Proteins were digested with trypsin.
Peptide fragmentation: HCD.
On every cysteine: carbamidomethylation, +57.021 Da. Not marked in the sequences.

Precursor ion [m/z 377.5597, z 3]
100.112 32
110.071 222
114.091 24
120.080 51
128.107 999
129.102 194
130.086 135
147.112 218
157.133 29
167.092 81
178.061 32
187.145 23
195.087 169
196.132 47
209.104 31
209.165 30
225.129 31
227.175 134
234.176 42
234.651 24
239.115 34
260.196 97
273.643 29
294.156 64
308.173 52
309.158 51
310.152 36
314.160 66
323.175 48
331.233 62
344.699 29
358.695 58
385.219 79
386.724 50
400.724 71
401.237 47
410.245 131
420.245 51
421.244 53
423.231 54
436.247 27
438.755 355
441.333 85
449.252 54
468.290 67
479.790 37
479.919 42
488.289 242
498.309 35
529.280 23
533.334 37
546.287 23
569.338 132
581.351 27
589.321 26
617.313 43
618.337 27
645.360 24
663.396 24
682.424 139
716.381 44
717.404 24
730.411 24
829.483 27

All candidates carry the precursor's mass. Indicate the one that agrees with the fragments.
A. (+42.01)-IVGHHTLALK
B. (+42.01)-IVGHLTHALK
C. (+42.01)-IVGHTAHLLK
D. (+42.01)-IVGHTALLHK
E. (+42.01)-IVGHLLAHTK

Best fit: B
Matched fragment ions of the b and y series: 11 for A, 14 for B, 10 for C, 7 for D and 9 for E.

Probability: 99%
Assignments:
imm. H 110.07
a1 128.11
y1-H2O 129.10
y1-NH3 130.09
y1 147.11
int(GH-CO) 167.09
int(GH) 195.09
int(HA) 209.10
b4²⁺ 225.13
a2 227.18
y4²⁺ 234.65
int(TH) 239.12
y2 260.20
int(VGH) 294.16
int(GHL) 308.17
int(THA) 310.15
y3 331.23
b7²⁺ 400.72
y7-H2O²⁺ 401.24
y7²⁺ 410.25
b8²⁺ 436.25
y8²⁺ 438.76
b4 449.25
y4 468.29
y9²⁺ 488.29
y5 569.34
y6 682.42